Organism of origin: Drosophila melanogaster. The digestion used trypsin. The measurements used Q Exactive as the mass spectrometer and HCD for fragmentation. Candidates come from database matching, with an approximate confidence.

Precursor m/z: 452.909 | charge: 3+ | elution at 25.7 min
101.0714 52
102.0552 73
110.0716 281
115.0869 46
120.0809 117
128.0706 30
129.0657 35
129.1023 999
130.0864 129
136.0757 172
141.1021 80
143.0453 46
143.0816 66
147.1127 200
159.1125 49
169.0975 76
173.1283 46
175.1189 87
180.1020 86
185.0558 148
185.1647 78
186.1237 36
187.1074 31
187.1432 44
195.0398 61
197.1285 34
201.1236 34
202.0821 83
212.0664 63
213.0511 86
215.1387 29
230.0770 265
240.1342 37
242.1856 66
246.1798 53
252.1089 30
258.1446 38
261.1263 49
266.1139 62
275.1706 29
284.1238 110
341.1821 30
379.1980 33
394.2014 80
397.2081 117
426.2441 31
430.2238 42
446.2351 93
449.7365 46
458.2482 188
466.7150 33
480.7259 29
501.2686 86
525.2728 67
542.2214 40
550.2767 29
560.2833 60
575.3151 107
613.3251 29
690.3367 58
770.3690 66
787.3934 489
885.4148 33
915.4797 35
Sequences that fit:
* DNVIKPDSNQVK: almost certain
PTMs: none; Elemental formula: C57H97N17O21; Calculated monoisotopic mass: 1355.7045 Da; Measured neutral mass: 1355.705 Da; Stretches of unproven order: D1-N2, V3-I4, S8-Q10
Annotated peaks: [(147.1127, "y1"), (246.1798, "y2"), (575.3151, "y5"), (690.3367, "y6"), (787.3934, "y7"), (394.2014, "y7^2"), (458.2482, "y8^2"), (230.0770, "b2"), (129.1023, "y1-H2O"), (130.0864, "y1-NH3"), (770.3690, "y7-NH3"), (449.7365, "y8-NH3^2"), (212.0664, "b2-H2O"), (213.0511, "b2-NH3"), (202.0821, "a2"), (341.1821, "KPD internal"), (542.2214, "PDSNQ internal"), (101.0714, "imm(Q)")]